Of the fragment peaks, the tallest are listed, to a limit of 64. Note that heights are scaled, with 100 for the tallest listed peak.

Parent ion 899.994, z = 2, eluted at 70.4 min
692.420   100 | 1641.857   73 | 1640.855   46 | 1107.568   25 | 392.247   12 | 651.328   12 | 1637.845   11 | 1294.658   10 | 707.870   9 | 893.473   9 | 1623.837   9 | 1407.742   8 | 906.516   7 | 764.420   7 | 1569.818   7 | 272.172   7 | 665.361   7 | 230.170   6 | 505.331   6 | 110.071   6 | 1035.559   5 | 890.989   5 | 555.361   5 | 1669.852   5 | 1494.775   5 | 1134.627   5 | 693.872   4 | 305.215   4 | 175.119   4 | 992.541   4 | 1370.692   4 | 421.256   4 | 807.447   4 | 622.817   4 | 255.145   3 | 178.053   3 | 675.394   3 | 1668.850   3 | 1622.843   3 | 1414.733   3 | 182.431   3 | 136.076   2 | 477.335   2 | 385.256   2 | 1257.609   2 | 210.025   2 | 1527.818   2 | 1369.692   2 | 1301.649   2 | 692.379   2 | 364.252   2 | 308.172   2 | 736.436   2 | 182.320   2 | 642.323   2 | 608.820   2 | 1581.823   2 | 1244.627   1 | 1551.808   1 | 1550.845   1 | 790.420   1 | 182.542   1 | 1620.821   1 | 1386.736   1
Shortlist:
#1 [TMTpro]-SIC[Carbamidomethyl]VEVDHGLLPR (prob. 99%)
Elemental formula: C72[13C]7H132N20[15N]2O23S; Theoretical neutral mass: 1797.9732 Da; Share of listed intensity explained: 58%; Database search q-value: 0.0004; Taxon: Mus musculus; Observed mass: 1797.973 Da; Residues the ladder does not order: none
Fragment annotation:
- 110.071: imm(H)
- 175.119: y1
- 255.145: y2-NH3
- 272.172: y2
- 305.215: whole tag
- 308.172: int(HGL)
- 364.252: a1
- 385.256: y3
- 392.247: b1
- 421.256: int(HGLL)
- 477.335: a2
- 505.331: b2
- 555.361: y5
- 622.817: b8^2
- 642.323: b9-H2O^2
- 651.328: b9^2
- 665.361: b3
- 675.394: y6-NH3
- 692.420: y6
- 707.870: b10^2
- 790.420: y7-NH3
- 807.447: y7
- 890.989: parent-H2O^2
- 893.473: b5
- 906.516: y8
- 992.541: b6
- 1035.559: y9
- 1107.568: b7
- 1134.627: y10
- 1244.627: b8
- 1294.658: y11
- 1301.649: b9
- 1386.736: a10
- 1407.742: y12
- 1414.733: b10
- 1527.818: b11

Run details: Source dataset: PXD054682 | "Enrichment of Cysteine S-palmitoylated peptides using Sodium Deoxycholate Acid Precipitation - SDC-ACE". The study's record names Acyrthosiphon pisum and Mus musculus. Sample details: material: tissue membrane protein fraction (pooled TMT mix of six tissues); tmt channels: kidney, heart, brain, liver, brown adipose tissue, white adipose tissue (2 replicates each), tissue mixture; extract: SDC-ACE enriched de-palmitoylated peptides; method: TMTpro labelling, high pH RP fractionation, Orbitrap Exploris 480, HCD; fraction: high pH fraction 04. Enzyme: trypsin. The data were collected using HCD fragmentation.